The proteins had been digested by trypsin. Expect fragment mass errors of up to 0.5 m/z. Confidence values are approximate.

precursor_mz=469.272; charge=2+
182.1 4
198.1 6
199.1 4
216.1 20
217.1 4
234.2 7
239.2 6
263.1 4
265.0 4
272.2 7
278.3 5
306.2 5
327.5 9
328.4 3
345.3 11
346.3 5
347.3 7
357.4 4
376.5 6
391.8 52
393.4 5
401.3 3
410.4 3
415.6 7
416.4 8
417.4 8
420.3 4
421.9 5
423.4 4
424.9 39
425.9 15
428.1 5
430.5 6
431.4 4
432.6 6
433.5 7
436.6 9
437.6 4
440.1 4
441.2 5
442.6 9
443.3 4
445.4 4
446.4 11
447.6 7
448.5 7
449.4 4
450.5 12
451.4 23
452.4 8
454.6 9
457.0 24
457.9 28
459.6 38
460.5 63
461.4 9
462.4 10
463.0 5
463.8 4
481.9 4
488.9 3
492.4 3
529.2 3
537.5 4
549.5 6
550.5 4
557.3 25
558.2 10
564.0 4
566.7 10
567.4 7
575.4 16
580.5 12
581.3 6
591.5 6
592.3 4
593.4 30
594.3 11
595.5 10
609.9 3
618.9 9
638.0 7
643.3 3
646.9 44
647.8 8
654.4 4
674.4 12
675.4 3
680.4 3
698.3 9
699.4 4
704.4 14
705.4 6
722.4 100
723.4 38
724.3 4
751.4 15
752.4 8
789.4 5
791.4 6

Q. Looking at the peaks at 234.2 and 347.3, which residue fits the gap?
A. They sit 113.1 apart, and that matches leucine or isoleucine (L/I) (residue mass 113.1).

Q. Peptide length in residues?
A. 8 residues in total.

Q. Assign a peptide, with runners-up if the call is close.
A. SKEFVLSK
Posterior probability: 99%

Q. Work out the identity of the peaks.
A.
- y2, 234.2
- y3, 347.3
- y4, 446.4
- y5, 593.4
- y6, 722.4
- b2, 216.1
- b3, 345.3
- b6, 704.4
- b7, 791.4
- y5-18, 575.4
- b2-18, 198.1
- precursor-18^2, 460.5
- y5 13C, 594.3
- y6 13C, 723.4

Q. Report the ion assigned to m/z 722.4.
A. m/z 722.4 corresponds to y6, i.e. the last 6 residues (EFVLSK), charge 1+.

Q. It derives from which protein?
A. Small ribosomal subunit protein mS26 (A0A8W8IL67), residues 43 to 50 (other genes whose proteins hold it: 1).